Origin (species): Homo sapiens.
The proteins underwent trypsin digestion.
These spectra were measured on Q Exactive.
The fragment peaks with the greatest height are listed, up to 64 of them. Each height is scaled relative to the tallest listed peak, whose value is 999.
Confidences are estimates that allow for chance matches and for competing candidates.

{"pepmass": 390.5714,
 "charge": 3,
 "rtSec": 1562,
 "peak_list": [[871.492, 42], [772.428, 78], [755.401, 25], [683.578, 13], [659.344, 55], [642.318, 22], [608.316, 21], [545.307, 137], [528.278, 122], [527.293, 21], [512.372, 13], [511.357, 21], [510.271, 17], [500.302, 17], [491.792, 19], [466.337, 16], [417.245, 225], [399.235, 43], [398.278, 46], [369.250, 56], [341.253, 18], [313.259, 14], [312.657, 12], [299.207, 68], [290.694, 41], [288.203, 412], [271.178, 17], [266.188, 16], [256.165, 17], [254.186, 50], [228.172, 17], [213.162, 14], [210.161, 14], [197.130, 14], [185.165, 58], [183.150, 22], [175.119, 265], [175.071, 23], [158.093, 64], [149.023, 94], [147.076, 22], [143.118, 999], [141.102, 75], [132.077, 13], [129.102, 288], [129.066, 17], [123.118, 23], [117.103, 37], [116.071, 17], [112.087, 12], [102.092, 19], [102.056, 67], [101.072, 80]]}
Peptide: [Carbamidomethyl]-IKVLNQELR
Assignment confidence: 90%
Modified residues: carbamidomethylation on the N-terminus | Molecular formula: C51H92N16O15 | Monoisotopic mass: 1168.6928 Da | Error: -0.4 ppm | Matched intensity: 77% | Backbone bonds with an ion: 8 of 8 | Order not fixed by the main ion series: none
Annotated peaks: 101.072 is imm Q, 102.056 is imm E, 112.087 is imm R-NH3, 141.102 is b2-H2O++, 143.118 is a1, 158.093 is y1-NH3, 175.119 is y1, 185.165 is internal VL-CO, 213.162 is internal VL, 228.172 is internal KV, 271.178 is y2-NH3, 288.203 is y2, 299.207 is b2, 341.253 is internal KVL, 398.278 is b3, 399.235 is y3-H2O, 417.245 is y3, 491.792 is y8-NH3++, 500.302 is y8++, 511.357 is b4, 527.293 is y4-H2O, 528.278 is y4-NH3, 545.307 is y4, 642.318 is y5-NH3, 659.344 is y5, 755.401 is y6-NH3, 772.428 is y6, 871.492 is y7